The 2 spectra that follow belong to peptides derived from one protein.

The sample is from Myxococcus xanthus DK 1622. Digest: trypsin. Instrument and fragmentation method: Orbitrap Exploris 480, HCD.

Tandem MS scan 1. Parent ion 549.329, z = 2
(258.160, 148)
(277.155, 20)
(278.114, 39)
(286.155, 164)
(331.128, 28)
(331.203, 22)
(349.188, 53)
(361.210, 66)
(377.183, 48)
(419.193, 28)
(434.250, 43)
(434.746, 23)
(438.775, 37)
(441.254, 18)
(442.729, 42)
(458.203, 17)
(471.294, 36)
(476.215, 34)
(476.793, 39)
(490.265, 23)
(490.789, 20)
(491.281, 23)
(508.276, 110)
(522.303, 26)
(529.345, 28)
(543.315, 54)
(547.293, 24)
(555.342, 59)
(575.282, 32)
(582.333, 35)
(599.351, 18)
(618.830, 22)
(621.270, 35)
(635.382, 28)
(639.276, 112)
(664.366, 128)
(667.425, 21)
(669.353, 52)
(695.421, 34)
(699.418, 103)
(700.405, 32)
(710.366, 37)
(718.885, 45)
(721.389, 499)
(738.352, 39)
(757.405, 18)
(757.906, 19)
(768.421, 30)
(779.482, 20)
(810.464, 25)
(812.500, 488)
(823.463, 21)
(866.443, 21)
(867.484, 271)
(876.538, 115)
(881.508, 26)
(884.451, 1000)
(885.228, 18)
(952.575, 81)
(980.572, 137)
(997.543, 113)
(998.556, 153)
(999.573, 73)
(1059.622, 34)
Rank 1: VWIRPGTGLV
Assignment confidence: confident
Annotation:
258.160 → a2
286.155 → b2
434.250 → b8++
490.789 → b9++
491.281 → y9-NH3++
543.315 → y6
555.342 → b4
699.418 → y7
810.464 → b7
812.500 → y8
867.484 → b8
952.575 → a9
980.572 → b9

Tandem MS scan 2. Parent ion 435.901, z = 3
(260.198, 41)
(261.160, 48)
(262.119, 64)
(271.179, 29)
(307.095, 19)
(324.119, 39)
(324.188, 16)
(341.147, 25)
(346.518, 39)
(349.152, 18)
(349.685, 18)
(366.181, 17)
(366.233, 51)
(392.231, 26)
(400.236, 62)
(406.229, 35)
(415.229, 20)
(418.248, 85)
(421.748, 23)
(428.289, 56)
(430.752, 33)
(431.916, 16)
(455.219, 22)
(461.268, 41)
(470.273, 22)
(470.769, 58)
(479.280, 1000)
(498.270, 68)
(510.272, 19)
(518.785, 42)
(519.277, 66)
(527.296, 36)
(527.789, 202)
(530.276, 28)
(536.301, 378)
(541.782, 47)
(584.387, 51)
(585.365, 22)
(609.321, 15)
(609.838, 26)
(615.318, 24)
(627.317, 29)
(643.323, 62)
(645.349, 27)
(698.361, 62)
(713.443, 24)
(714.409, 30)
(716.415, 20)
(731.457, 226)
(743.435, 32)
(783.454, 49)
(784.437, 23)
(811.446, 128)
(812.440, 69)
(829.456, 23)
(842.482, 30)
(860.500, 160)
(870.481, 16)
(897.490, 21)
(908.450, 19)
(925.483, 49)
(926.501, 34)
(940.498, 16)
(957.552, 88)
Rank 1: SFNPEFRPALK
Assignment confidence: confident
Annotation:
260.198 → y2
262.119 → internal-FN
341.147 → internal-NPE
349.152 → b3
366.233 → y6++
421.748 → y7-H2O++
428.289 → y4
430.752 → y7++
470.273 → y8-H2O++
470.769 → y8-NH3++
479.280 → y8++
527.296 → y9-H2O++
527.789 → y9-NH3++
530.276 → internal-PEFR
536.301 → y9++
584.387 → y5
609.838 → y10++
698.361 → internal-PEFRPA
731.457 → y6
842.482 → y7-H2O
860.500 → y7
957.552 → y8

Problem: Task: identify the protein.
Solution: Small ribosomal subunit protein uS9 (rpsI, Q1DAU4).

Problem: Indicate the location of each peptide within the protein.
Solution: VWIRPGTGLV (22-31), SFNPEFRPALK (92-102).

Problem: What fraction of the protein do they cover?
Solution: Coverage: 21 of 133 residues, 16%.